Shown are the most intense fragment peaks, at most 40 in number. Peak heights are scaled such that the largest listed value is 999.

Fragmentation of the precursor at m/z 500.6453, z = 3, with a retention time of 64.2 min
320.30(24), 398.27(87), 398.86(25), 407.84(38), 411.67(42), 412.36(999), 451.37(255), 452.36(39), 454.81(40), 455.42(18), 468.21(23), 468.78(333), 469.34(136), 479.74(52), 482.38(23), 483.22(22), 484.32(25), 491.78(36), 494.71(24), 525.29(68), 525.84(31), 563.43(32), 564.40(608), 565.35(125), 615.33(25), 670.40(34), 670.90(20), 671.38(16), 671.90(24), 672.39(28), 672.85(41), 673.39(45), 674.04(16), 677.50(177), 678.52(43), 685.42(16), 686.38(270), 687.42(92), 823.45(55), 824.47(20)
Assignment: (tmtpro)-M(ox)ITRNLK(tmtpro)
Certainty: 90%
Competing matches: (tmtpro)-YFAHIIK(tmtpro), 5%
Molecular formula: C53[13C]14H120N14[15N]4O17S | Calculated monoisotopic mass: 1498.9151 Da | Precursor mass error: -0.7 ppm | Cleavages seen: 2 of 6 | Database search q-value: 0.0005 | Protein match: Interferon-induced protein 44-like (IFI44L, Q53G44) | Residues: 135-141 | Protein's organism: Homo sapiens | Residues the ladder does not order: M1-N5
What each peak is for the leading candidate: 451.37 is y1, 564.40 is y2, 468.78 is b5++ or y5++

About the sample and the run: Sample species: Homo sapiens. Protease for the digest: trypsin. Precursors were fragmented using CID. Expect fragment mass errors of up to 0.5 m/z.